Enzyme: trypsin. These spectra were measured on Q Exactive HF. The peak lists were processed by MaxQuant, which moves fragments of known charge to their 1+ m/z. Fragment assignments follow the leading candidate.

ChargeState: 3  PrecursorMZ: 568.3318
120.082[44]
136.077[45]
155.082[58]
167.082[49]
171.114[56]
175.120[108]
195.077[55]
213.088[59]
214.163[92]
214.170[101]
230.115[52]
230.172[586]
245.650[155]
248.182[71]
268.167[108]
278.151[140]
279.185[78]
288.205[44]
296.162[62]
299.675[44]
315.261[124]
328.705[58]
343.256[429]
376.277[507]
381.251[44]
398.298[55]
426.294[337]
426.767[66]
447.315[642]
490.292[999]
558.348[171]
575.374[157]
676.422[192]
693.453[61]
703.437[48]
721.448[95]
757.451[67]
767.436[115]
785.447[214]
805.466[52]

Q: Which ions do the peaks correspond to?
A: [(376.277, "y1"), (447.315, "y2"), (575.374, "y3"), (676.422, "y4"), (805.466, "y5"), (343.256, "b1"), (490.292, "b2"), (785.447, "b5"), (558.348, "y3-NH3"), (426.294, "b2-CH4SO"), (721.448, "b5-CH4SO"), (767.436, "b5-H2O"), (315.261, "a1"), (757.451, "a5"), (230.115, "int. TQ"), (278.151, "int. PPT-H2O"), (296.162, "int. PPT"), (230.172, "whole tag")]

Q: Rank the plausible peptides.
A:
#1 (+229.16)-LM(+15.99)PPTIETQAK(+229.16)	near certain, 99%

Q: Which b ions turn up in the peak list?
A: b1, b2 and b5.

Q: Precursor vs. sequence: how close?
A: -0.3 ppm, based on a calculated m/z of 568.3320.

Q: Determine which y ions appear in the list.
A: y1, y2, y3, y4 and y5.